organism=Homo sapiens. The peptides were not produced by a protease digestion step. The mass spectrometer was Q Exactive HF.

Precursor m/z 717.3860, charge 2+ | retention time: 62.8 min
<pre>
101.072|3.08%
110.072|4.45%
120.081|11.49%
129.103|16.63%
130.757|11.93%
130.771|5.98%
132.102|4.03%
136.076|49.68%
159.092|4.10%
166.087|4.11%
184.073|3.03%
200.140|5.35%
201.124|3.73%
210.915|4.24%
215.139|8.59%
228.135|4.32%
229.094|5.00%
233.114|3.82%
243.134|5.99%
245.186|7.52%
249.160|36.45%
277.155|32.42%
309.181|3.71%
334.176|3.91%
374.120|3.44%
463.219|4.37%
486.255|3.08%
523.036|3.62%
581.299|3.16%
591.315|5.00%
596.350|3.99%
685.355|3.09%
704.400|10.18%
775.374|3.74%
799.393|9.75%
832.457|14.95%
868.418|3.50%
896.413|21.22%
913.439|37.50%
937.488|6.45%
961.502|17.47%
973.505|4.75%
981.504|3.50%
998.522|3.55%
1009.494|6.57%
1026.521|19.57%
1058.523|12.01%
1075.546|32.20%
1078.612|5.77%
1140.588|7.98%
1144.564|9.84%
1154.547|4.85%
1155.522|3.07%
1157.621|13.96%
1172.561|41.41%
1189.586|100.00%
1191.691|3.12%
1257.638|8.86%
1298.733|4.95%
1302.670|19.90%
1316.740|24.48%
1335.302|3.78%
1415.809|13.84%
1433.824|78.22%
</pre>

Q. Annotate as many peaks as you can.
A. {"101.07": "immonium Q", "132.10": "y1", "136.08": "immonium Y", "200.14": "int. NI-CO", "228.14": "int. NI", "229.09": "int. NN", "245.19": "y2", "249.16": "a2", "277.16": "b2", "334.18": "b3", "463.22": "b4", "591.32": "b5", "704.40": "b6", "832.46": "b7", "961.50": "b8", "1058.52": "b9-NH3", "1075.55": "b9", "1140.59": "y10-NH3", "1157.62": "y10", "1172.56": "b10-NH3", "1189.59": "b10", "1302.67": "b11"}

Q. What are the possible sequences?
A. YLGEKIQENNII
How sure: high, 99%